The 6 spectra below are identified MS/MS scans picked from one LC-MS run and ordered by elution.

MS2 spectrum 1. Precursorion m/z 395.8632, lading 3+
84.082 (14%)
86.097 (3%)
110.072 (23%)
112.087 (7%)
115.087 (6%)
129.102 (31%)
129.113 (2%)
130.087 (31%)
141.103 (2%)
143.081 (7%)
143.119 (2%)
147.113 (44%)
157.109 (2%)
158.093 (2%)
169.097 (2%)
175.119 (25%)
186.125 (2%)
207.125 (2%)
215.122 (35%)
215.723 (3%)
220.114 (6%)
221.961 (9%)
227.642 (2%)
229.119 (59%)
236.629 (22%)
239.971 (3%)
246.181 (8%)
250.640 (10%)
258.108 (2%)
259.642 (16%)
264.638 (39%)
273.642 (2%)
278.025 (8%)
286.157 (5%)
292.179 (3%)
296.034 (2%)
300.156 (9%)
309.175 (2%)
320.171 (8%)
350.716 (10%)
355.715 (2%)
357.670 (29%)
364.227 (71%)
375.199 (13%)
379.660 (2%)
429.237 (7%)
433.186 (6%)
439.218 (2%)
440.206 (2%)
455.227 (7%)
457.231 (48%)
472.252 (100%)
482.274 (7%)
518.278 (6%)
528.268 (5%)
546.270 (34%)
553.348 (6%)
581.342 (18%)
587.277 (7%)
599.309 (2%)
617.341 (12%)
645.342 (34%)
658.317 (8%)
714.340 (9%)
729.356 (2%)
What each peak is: 175.119 y(1) | 375.199 y(3) | 472.252 y(4) | 236.629 y(4)++ | 587.277 y(5) | 658.317 y(6) | 729.356 y(7) | 320.171 b(2) | 457.231 b(3) | 229.119 b(3)++ | 528.268 b(4) | 264.638 b(4)++ | 599.309 b(5) | 300.156 b(5)++ | 714.340 b(6) | 357.670 b(6)++ | 157.109 y(1)-H2O | 158.093 y(1)-NH3 | 455.227 y(4)-NH3 | 439.218 b(3)-H2O | 440.206 b(3)-NH3 | 220.114 b(3)-H2O++ | 129.113 a(1) | 292.179 a(2) | 429.237 a(3) | 115.087 internal AA-CO | 141.103 internal PA-CO | 143.081 internal AA | 169.097 internal PA | 258.108 internal AAD | 110.072 immonium H | 112.087 immonium R-NH3
Interpretation: RYHAADPAER
Assignment confidence: almost certain
Modified residues: none
Molecular formula: C50H76N18O16
Explained intensity: 51%
Cleavages seen: 7 of 9
Source protein: 2-methylcitrate dehydratase 2 (prpD, Q0RFS8)
Precursor neutral mass: 1184.568 Da

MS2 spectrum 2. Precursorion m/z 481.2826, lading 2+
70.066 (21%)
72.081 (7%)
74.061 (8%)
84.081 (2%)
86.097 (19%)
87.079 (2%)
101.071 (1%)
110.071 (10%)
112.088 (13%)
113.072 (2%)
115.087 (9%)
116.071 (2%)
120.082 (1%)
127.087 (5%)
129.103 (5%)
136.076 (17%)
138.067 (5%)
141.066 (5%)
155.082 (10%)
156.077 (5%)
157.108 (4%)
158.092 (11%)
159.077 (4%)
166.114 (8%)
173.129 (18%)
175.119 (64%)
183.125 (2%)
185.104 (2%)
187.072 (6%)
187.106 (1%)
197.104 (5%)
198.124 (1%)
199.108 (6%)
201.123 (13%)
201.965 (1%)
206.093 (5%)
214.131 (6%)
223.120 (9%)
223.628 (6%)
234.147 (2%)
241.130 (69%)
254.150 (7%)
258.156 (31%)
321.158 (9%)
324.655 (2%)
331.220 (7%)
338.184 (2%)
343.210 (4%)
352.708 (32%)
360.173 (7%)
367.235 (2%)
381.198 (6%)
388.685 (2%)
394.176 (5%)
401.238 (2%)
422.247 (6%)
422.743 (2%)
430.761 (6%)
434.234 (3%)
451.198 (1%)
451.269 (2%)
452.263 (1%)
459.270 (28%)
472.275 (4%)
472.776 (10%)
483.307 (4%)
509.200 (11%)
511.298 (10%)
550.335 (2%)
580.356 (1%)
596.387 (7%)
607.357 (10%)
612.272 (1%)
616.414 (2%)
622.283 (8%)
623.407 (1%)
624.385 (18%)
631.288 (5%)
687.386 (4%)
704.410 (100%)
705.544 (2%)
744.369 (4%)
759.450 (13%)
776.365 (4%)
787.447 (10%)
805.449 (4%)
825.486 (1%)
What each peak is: 175.119 y(1) | 338.184 y(2) | 451.269 y(3) | 550.335 y(4) | 607.357 y(5) | 704.410 y(6) | 352.708 y(6)++ | 430.761 y(7)++ | 258.156 b(2) | 511.298 b(5) | 624.385 b(6) | 787.447 b(7) | 157.108 y(1)-H2O | 158.092 y(1)-NH3 | 321.158 y(2)-NH3 | 687.386 y(6)-NH3 | 422.247 y(7)-NH3++ | 241.130 b(2)-NH3 | 74.061 a(1) | 483.307 a(5) | 596.387 a(6) | 759.450 a(7) | 472.275 prec-H2O++ | 127.087 internal PG-CO | 155.082 internal PG | 254.150 internal PGV | 367.235 internal PGVL | 70.066 immonium P | 72.081 immonium V | 86.097 immonium L/I | 112.088 immonium R-NH3 | 136.076 immonium Y
Interpretation: TRPGVLYR
Assignment confidence: almost certain
Modified residues: none
Molecular formula: C43H72N14O11
Explained intensity: 66%
Cleavages seen: 7 of 7
Source protein: Tyrosine specific protein phosphatase (FRAAL1993, Q0RP91)
Precursor neutral mass: 960.551 Da

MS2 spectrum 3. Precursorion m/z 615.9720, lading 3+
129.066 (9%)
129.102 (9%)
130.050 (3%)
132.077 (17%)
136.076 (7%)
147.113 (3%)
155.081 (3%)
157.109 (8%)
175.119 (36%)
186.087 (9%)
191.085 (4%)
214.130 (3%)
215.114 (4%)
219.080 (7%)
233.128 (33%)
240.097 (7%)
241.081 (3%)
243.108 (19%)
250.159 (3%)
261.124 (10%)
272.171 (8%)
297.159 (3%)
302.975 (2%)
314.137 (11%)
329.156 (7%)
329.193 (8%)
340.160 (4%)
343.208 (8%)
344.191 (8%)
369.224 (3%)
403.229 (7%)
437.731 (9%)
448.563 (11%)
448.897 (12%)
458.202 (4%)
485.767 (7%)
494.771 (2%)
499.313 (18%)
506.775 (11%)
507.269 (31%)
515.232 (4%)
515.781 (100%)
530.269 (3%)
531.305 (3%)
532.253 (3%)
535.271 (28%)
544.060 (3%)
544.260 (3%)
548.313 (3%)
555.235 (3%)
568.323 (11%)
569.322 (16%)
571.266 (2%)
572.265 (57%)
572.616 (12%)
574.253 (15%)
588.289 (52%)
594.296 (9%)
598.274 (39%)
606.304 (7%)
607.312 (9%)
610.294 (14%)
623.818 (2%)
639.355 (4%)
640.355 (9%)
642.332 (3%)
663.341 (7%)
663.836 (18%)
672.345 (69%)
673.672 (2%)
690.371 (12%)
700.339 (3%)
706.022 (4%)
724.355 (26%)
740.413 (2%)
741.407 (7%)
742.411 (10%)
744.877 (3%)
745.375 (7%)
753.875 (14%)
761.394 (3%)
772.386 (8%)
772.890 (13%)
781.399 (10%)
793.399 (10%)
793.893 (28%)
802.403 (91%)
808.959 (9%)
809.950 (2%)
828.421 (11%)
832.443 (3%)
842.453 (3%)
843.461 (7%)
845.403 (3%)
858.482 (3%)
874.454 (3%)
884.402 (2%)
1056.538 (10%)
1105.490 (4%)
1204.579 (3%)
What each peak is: 175.119 y(1) | 343.208 y(3) | 499.313 y(4) | 250.159 y(4)++ | 515.781 y(8)++ | 623.818 y(10)++ | 672.345 y(11)++ | 753.875 y(12)++ | 802.403 y(13)++ | 535.271 y(13)+++ | 243.108 b(3) | 340.160 b(4) | 157.109 y(1)-H2O | 506.775 y(8)-H2O++ | 507.269 y(8)-NH3++ | 663.341 y(11)-H2O++ | 663.836 y(11)-NH3++ | 744.877 y(12)-H2O++ | 793.399 y(13)-H2O++ | 793.893 y(13)-NH3++ | 215.114 a(3) | 610.294 prec-NH3+++ | 186.087 internal GQ | 233.128 internal PY-CO | 261.124 internal PY | 314.137 internal PTD | 532.253 internal DPYR | 574.253 internal PYPTD | 136.076 immonium Y
Interpretation: GGQPYPTDPYRDRPAR
Assignment confidence: almost certain
Modified residues: none
Molecular formula: C80H120N26O25
Explained intensity: 52%
Cleavages seen: 8 of 15
Source protein: FHA domain-containing protein (FRAAL6749, Q0RB16)
Precursor neutral mass: 1844.894 Da

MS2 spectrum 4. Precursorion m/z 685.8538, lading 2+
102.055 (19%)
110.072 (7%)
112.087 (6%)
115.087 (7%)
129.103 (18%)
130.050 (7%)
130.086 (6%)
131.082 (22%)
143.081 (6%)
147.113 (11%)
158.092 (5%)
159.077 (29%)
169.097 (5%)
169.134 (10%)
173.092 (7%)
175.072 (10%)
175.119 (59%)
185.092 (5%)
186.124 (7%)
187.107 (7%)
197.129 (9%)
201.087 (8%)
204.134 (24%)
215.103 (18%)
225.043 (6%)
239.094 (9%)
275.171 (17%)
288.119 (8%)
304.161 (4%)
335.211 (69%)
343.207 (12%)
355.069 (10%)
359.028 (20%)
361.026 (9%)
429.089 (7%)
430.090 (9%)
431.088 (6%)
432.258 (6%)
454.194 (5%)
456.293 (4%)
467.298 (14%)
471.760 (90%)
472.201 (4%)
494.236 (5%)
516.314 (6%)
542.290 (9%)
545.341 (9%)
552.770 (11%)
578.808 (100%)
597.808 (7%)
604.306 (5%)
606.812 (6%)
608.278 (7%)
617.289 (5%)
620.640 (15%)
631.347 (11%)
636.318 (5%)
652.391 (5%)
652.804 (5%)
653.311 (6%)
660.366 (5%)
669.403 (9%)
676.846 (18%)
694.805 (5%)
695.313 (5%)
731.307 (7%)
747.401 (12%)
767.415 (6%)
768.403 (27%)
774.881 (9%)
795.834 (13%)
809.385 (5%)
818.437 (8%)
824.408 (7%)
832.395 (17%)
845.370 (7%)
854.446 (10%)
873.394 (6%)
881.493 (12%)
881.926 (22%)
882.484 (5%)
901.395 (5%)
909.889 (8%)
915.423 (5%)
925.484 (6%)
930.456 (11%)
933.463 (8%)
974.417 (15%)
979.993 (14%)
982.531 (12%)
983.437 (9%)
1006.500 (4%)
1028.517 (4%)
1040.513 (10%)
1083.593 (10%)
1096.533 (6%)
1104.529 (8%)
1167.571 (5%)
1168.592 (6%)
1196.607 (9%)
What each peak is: 147.113 y(1) | 204.134 y(2) | 275.171 y(3) | 516.314 y(5) | 631.347 y(6) | 768.403 y(7) | 881.493 y(8) | 982.531 y(9) | 1083.593 y(10) | 542.290 y(10)++ | 606.812 y(11)++ | 159.077 b(2) | 288.119 b(3) | 983.437 b(9) | 1096.533 b(10) | 1167.571 b(11) | 129.103 y(1)-H2O | 130.086 y(1)-NH3 | 186.124 y(2)-H2O | 187.107 y(2)-NH3 | 597.808 y(11)-H2O++ | 472.201 b(5)-H2O | 131.082 a(2) | 676.846 prec-H2O++ | 494.236 internal LHDQ | 102.055 immonium E | 110.072 immonium H
Interpretation: SAETTLHDQLAGK
Assignment confidence: highly likely
Modified residues: none
Molecular formula: C57H95N17O22
Explained intensity: 27%
Cleavages seen: 11 of 12
Source protein: EF-hand domain-containing protein (FRAAL2455, Q0RMZ2)
Precursor neutral mass: 1369.693 Da

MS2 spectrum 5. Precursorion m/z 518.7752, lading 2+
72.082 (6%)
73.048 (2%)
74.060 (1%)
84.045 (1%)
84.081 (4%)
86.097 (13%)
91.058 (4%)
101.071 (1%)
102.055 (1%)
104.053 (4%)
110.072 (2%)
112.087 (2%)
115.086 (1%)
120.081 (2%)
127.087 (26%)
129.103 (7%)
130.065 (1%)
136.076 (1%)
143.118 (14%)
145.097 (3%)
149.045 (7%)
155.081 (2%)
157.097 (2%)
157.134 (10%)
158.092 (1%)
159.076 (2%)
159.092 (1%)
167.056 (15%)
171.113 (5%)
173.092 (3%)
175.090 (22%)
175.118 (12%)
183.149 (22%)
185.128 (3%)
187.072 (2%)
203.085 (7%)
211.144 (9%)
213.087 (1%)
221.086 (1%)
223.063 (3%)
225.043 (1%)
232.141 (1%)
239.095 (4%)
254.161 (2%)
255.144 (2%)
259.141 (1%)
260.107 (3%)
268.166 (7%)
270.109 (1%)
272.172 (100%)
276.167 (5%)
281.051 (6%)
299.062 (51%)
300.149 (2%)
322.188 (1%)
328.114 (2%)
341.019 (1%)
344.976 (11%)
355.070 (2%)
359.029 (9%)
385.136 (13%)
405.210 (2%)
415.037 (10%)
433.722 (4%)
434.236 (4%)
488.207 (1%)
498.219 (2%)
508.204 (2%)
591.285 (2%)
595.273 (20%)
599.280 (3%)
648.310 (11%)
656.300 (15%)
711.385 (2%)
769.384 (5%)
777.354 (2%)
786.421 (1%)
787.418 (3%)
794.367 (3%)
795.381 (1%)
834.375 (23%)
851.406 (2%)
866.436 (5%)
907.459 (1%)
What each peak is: 175.118 y(1) | 272.172 y(2) | 599.280 y(5) | 656.300 y(6) | 769.384 y(7) | 866.436 y(8) | 433.722 y(8)++ | 171.113 b(2) | 268.166 b(3) | 158.092 y(1)-NH3 | 254.161 y(2)-H2O | 255.144 y(2)-NH3 | 143.118 a(2) | 270.109 internal GPD | 328.114 internal PDD | 385.136 internal GPDD | 595.273 internal PLGPDD | 72.082 immonium V | 86.097 immonium L/I | 112.087 immonium R-NH3
Interpretation: AVPLGPDDPR
Assignment confidence: almost certain
Modified residues: none
Molecular formula: C45H73N13O15
Explained intensity: 40%
Cleavages seen: 6 of 9
Source protein: Serine/threonine protein kinase (FRAAL1583, Q0RQD7)
Precursor neutral mass: 1035.536 Da
Probably mixed in: AMGEGWETR [z=2] - 203.085 b(2) | 260.107 b(3) | 276.167 y(2) | 405.210 y(3) | 591.285 y(4) | 648.310 y(5) | 777.354 y(6) | 834.375 y(7)

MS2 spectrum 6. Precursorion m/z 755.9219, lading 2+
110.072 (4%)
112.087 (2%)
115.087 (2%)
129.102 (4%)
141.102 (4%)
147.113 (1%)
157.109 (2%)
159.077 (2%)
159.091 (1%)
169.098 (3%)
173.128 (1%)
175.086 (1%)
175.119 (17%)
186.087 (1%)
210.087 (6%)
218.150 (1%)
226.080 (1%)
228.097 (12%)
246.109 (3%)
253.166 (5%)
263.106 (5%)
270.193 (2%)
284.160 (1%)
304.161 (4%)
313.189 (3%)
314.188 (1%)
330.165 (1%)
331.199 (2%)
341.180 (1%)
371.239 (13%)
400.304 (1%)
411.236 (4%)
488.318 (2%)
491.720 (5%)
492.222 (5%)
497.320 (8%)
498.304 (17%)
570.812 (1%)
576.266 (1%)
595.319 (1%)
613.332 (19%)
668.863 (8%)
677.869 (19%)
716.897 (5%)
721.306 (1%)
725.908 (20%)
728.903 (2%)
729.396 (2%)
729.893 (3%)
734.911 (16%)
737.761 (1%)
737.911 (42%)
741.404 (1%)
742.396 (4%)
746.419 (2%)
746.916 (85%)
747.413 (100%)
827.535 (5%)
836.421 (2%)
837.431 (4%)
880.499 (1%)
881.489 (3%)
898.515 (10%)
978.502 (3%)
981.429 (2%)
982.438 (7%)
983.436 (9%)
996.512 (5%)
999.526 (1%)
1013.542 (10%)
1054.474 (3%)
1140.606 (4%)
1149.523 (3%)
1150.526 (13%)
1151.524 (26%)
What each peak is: 175.119 y(1) | 371.239 y(3) | 898.515 y(7) | 1013.542 y(8) | 270.193 b(2) | 498.304 b(4) | 613.332 b(5) | 1140.606 b(9) | 570.812 b(9)++ | 668.863 b(11)++ | 157.109 y(1)-H2O | 880.499 y(7)-H2O | 881.489 y(7)-NH3 | 996.512 y(8)-NH3 | 253.166 b(2)-NH3 | 595.319 b(5)-H2O | 746.916 prec-H2O++ | 747.413 prec-NH3++ | 112.087 immonium R-NH3
Interpretation: LRLDDERIEPVR
Assignment confidence: highly likely
Modified residues: none
Molecular formula: C64H111N21O21
Explained intensity: 52%
Cleavages seen: 5 of 11
Source protein: Carnitine O-acetyltransferase (FRAAL1805, Q0RPS4)
Precursor neutral mass: 1509.829 Da

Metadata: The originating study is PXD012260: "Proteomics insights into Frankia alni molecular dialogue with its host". The biological material was derived from Frankia alni ACN14a. Sample details: strain: ACN14a. Cleaved with trypsin. Note that the instrument was Q Exactive.